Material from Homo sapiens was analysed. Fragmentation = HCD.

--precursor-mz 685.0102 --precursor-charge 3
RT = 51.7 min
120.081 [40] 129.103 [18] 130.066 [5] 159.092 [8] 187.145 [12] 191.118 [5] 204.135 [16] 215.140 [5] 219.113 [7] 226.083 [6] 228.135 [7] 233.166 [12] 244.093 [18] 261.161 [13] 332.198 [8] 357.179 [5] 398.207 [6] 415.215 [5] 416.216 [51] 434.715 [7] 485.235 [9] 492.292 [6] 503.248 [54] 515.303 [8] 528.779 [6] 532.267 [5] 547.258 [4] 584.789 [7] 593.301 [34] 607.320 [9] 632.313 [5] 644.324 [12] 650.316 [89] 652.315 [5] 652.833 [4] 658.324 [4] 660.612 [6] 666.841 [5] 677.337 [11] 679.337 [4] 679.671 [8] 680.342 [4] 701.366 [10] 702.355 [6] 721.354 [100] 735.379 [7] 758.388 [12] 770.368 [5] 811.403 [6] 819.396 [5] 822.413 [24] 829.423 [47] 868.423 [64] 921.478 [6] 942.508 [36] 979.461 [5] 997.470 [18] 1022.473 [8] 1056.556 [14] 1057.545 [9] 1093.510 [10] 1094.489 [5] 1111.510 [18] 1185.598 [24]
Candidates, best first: {"KWTVGEGALNEFAFSPDGK": "high, 99%"}
Error: +6.6 ppm; Cleavages seen: 12 of 18; Protein: WD repeat-containing protein 20 (WDR20, Q8TBZ3); Observed mass: 2052.009 Da
Fragment annotation:
- y7, 721.354
- y6, 650.316
- y8, 868.423
- y5, 503.248
- y4, 416.216
- b8, 829.423
- imm F, 120.081
- b9, 942.508
- b11(2+), 593.301
- b11, 1185.598
- int. NE, 244.093
- y10, 1111.510
- y9, 997.470
- y1-18, 129.103
- y2, 204.135
- b10, 1056.556
- b7, 758.388
- b6, 701.366
- y10-18, 1093.510
- y5-18, 485.235
- b4, 515.303
- imm W, 159.092
- prec-17(3+) isotope, 679.671
- int. LN, 228.135
- int. FA, 219.113
- y8(2+), 434.715
- b11-17(2+), 584.789
- b13(2+), 702.355
- int. NE-18, 226.083
- y4-18, 398.207
- b10(2+), 528.779
- int. FA-28, 191.118
- y6-18, 632.313
- y9-18, 979.461
- b12(2+), 666.841
- b8(2+), 415.215
- int. LNE, 357.179
- y10-17, 1094.489
- b12-17(2+), 658.324
- prec-17(3+), 679.337
- y10-18(2+), 547.258